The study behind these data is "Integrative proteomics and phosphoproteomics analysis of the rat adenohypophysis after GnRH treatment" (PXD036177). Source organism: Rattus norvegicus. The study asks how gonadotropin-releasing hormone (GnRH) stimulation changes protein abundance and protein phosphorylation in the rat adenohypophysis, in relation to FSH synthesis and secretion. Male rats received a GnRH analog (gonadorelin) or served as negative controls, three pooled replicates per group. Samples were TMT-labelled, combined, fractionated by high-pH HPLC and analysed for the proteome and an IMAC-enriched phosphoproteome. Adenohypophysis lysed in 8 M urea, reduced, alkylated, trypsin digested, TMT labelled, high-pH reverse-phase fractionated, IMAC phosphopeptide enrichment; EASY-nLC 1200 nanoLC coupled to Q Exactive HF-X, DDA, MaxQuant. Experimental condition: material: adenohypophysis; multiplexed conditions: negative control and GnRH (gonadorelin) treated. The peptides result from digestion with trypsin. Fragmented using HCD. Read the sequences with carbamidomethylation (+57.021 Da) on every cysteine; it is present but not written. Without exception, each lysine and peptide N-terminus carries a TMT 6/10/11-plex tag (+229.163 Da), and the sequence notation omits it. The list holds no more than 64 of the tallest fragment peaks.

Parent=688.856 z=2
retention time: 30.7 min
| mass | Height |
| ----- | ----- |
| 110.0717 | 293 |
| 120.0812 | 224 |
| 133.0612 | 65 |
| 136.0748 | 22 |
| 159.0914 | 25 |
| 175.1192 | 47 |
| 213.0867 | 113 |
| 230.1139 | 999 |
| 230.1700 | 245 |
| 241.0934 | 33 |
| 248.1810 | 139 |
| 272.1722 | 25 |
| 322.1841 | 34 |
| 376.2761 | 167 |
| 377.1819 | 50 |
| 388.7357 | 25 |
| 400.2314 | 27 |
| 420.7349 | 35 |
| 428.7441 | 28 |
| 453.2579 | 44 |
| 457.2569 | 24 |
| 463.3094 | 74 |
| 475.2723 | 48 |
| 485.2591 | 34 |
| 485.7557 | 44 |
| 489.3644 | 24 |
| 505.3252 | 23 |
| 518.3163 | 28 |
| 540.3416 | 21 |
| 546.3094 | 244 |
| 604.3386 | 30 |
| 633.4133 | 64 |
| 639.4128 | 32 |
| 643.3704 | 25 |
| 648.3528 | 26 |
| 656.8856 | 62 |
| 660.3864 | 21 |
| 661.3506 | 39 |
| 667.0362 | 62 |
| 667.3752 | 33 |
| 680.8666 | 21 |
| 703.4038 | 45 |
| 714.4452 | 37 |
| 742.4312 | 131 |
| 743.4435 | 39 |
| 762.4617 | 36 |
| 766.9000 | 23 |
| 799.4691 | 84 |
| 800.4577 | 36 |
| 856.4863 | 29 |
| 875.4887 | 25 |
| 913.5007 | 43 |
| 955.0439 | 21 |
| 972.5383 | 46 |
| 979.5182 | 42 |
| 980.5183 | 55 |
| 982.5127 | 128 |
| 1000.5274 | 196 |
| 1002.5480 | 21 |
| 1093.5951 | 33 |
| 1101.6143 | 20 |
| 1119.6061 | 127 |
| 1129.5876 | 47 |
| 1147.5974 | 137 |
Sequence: GSTAPVGGGSFPN - very high, 99%
Mods: only the fixed ones
Elemental formula: C57[13C]4H94N15[15N]O20
Calculated mass: 1375.6935 Da
Matched intensity: 58%
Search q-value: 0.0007
Specificity: one end was not made by the enzyme
Residues the ladder does not order: G1-T3, P5-V6
Marked peaks: imm F 120.0812; y1 133.0612; y2-NH3 213.0867; y2 230.1139; whole tag 230.1700; y3 377.1819; b3-H2O 457.2569; b3 475.2723; a4 518.3163; b4 546.3094; b6 742.4312; b9 913.5007; a10 972.5383; b10-H2O 982.5127; b10 1000.5274; a11 1119.6061; b11-H2O 1129.5876; b11 1147.5974